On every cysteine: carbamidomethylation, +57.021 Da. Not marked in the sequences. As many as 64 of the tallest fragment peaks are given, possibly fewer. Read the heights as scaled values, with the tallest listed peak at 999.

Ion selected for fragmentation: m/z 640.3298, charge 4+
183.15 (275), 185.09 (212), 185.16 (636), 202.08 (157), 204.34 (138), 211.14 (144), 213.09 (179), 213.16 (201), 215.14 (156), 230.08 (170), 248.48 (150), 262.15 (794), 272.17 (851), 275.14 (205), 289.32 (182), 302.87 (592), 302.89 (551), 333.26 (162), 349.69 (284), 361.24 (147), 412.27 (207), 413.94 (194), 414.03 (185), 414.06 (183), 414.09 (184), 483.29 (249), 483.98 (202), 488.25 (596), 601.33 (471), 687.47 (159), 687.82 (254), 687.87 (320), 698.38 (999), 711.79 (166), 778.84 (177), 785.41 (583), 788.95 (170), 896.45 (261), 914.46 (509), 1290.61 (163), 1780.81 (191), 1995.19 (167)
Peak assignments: 272.17 y2 +PR, 488.25 y4 +SE, 601.33 y5 +L, 698.38 y6 +P, 349.69 y6(2+), 785.41 y7 +S, 914.46 y8 +E, 213.16 b2 +VI, 896.45 y8-18, 185.16 a2, 183.15 int. PL-28, 185.09 int. SP, 211.14 int. PL, 213.09 int. DP, 483.29 int. PVTGK
Candidate sequences:
1. VIDPVTGKPCAGTAYLESPLSEPR via the M+1 peak (90%)
PTMs: only the fixed ones; Molecular formula: C112H181N29O37S; Calculated mass: 2556.2894 Da; Bond coverage: 7 of 23; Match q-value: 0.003; Neutral mass: 2557.290 Da (M+1 peak)

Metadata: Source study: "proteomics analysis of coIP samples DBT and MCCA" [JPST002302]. Biological source: Mus musculus. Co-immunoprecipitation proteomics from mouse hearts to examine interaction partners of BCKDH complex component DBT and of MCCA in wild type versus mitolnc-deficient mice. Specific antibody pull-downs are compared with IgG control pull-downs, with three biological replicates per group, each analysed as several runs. Sample conditions: genotype: wild type; treatment: IgG control pull-down. Digestion: trypsin. Fragmentation by HCD; spectra measured on Q Exactive.